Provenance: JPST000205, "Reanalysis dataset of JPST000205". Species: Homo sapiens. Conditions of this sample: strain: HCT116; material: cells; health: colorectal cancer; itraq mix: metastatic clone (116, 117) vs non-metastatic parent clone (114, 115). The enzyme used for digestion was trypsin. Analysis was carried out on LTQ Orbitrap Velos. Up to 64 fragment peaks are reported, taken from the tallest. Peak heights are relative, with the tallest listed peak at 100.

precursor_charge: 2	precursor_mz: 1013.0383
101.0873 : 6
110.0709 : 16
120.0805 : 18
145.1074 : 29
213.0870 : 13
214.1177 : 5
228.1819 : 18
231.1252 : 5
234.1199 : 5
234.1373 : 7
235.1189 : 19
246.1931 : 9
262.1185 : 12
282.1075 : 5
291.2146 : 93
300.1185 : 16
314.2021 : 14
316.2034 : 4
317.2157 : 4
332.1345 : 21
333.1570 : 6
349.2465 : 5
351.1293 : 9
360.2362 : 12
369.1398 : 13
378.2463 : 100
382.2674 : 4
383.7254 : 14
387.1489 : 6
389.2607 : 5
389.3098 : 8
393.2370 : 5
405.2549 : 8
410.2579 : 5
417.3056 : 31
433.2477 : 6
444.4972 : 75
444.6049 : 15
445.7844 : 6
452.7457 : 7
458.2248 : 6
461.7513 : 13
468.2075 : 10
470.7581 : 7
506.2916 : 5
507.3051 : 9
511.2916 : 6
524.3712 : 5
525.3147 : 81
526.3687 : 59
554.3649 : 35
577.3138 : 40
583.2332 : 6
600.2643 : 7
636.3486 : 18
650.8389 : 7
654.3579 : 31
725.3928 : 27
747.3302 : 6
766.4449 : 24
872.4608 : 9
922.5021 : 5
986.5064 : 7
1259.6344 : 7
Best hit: [iTRAQ4plex]-K[iTRAQ4plex]HPDSSVNFAEFSK[iTRAQ4plex] - 99%
Backbone bonds with an ion: 10 of 13 | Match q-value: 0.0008 | From protein: High mobility group protein B2 (HMGB2, P26583) | Residues: 30-43 | Organism: Homo sapiens | Observed mass: 2024.062 Da
What each peak is:
101.0873 : 6 unknown
110.0709 : 16 immonium H
120.0805 : 18 immonium F
145.1074 : 29 tag ion
213.0870 : 13 int(PD)
214.1177 : 5 int(VN)
228.1819 : 18 unknown
231.1252 : 5 unknown
234.1199 : 5 unknown
234.1373 : 7 unknown
235.1189 : 19 int(HP)
246.1931 : 9 unknown
262.1185 : 12 int(NF)
282.1075 : 5 int(PDS-H2O)
291.2146 : 93 y1
300.1185 : 16 int(PDS)
314.2021 : 14 unknown
316.2034 : 4 unknown
317.2157 : 4 unknown
332.1345 : 21 unknown
333.1570 : 6 int(NFA)
349.2465 : 5 unknown
351.1293 : 9 unknown
360.2362 : 12 y2-H2O
369.1398 : 13 unknown
378.2463 : 100 y2
382.2674 : 4 unknown
383.7254 : 14 unknown
387.1489 : 6 int(PDSS)
389.2607 : 5 unknown
389.3098 : 8 a1
393.2370 : 5 unknown
405.2549 : 8 unknown
410.2579 : 5 unknown
417.3056 : 31 b1
433.2477 : 6 unknown
444.4972 : 75 unknown
444.6049 : 15 unknown
445.7844 : 6 unknown
452.7457 : 7 unknown
458.2248 : 6 unknown
461.7513 : 13 unknown
468.2075 : 10 unknown
470.7581 : 7 unknown
506.2916 : 5 unknown
507.3051 : 9 y3-H2O
511.2916 : 6 b7-H2O^2+
524.3712 : 5 unknown
525.3147 : 81 y3
526.3687 : 59 a2
554.3649 : 35 b2
577.3138 : 40 b8^2+
583.2332 : 6 unknown
600.2643 : 7 int(PDSSVN)
636.3486 : 18 y4-H2O
650.8389 : 7 unknown
654.3579 : 31 y4
725.3928 : 27 y5
747.3302 : 6 unknown
766.4449 : 24 b4
872.4608 : 9 y6
922.5021 : 5 b6-H2O
986.5064 : 7 y7
1259.6344 : 7 y10